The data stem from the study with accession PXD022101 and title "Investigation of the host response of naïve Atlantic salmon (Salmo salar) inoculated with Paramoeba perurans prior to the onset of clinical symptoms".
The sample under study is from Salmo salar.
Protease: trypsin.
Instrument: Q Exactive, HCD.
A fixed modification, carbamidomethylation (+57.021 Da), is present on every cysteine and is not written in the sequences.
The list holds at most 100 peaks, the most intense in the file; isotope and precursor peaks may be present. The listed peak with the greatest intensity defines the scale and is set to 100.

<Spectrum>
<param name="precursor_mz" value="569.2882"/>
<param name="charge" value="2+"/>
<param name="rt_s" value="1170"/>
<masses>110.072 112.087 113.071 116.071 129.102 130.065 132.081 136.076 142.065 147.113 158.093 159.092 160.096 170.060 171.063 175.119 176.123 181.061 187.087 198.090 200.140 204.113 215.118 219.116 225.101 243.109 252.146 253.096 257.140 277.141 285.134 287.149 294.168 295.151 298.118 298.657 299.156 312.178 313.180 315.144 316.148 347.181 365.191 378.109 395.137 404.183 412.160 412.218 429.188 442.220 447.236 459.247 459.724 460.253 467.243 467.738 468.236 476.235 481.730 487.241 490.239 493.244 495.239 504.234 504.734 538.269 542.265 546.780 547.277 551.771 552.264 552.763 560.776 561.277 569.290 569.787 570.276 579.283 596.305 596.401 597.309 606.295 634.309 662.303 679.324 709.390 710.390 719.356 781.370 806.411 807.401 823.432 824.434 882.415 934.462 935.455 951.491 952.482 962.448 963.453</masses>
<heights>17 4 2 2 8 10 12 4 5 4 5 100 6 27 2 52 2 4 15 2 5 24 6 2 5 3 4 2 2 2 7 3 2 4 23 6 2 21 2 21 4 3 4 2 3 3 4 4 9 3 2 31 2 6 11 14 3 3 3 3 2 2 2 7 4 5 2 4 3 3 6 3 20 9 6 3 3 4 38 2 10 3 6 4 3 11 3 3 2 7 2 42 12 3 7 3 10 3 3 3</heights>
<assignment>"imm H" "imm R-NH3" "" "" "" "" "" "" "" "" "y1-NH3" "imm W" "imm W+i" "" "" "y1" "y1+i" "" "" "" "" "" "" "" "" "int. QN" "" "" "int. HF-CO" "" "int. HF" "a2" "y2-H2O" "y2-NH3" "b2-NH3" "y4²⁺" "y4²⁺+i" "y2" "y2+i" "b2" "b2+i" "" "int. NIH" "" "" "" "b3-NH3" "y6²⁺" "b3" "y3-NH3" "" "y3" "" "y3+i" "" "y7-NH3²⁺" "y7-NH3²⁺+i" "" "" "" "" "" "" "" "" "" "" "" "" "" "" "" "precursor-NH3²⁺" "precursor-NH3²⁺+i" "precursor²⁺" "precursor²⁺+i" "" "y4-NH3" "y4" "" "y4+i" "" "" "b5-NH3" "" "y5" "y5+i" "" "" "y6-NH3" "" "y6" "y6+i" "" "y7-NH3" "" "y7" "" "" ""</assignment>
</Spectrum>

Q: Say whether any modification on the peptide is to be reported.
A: No, there is none to report.

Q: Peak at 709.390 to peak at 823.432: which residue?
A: A difference of 114.042 is observed; it matches asparagine (N), residue mass 114.043.

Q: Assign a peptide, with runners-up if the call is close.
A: WQNIHFHR
Assignment confidence: confident, 99%
Competing matches: none in contention